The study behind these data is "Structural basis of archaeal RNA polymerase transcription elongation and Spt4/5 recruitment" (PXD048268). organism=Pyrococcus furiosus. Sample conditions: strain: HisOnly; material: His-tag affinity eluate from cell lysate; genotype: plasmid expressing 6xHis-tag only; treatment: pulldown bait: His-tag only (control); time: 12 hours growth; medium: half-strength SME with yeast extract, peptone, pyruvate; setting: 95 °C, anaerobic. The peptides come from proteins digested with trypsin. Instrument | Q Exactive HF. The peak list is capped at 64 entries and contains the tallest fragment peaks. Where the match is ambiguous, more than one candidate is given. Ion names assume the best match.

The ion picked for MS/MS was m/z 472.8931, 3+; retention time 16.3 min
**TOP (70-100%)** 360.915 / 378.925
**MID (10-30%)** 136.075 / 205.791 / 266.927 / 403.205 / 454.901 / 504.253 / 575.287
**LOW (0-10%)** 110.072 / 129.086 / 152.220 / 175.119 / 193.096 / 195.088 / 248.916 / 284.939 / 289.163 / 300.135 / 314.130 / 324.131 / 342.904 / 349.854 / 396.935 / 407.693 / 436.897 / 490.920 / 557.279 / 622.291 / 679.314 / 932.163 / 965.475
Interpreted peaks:
ion	m/z
y1	175.119
y2	289.163
y3	403.205
y4	504.253
y5	575.287
y9	965.475
b7	622.291
b8	679.314
y5-18	557.279
int EGH	324.131
H immonium	110.072
Y immonium	136.075
First choice: GAEGHGLGYATNNR
Chance of being right: 99%
Close rivals: none in contention
Mods: none; Formula: C58H89N21O21; Error: +2.3 ppm; Intensity explained: 21%; Backbone bonds with an ion: 8 of 13; Protein: Tungsten-containing aldehyde ferredoxin oxidoreductase (aor, Q51739); Taxon: Pyrococcus furiosus; Order not fixed by the main ion series: G1-H5, G6-L7